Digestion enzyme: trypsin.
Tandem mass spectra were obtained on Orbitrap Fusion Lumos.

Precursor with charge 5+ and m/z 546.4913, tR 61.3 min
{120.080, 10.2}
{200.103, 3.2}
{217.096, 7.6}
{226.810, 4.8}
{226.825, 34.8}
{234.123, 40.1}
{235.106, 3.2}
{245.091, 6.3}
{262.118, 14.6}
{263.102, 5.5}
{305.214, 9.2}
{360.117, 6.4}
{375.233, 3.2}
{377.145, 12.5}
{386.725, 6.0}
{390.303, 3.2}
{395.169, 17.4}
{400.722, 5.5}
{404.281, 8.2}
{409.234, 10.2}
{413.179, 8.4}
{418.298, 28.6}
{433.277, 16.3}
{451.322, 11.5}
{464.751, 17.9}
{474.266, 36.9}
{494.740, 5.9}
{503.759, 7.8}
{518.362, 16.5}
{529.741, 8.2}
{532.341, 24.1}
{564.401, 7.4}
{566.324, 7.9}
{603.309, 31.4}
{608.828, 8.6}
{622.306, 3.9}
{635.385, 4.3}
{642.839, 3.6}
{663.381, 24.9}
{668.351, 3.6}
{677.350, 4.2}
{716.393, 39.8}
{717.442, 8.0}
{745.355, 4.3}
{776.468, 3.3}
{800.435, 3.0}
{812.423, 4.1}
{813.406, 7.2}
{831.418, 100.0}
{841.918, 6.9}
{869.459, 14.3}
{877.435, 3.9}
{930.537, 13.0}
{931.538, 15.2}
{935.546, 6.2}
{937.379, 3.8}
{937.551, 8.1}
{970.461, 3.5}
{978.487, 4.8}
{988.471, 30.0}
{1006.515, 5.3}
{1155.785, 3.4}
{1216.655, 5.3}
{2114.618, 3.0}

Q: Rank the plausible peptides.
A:
1. (+304.21)-VQMLAQAAEEHPLHGGTGIAHTR (confidence 99%)

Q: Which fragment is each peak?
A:
mz,ion
812.423,y8
869.459,y9
1006.515,y10
503.759,y10^2
1216.655,y12
608.828,y12^2
677.350,y13^2
841.918,y16^2
877.435,y17^2
404.281,b1
532.341,b2
663.381,b3
776.468,b4
234.123,y4-17^2
668.351,y13-18^2
635.385,a3
305.214,intact tag

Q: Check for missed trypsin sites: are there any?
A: No missed sites.

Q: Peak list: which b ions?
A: b1, b2, b3 and b4.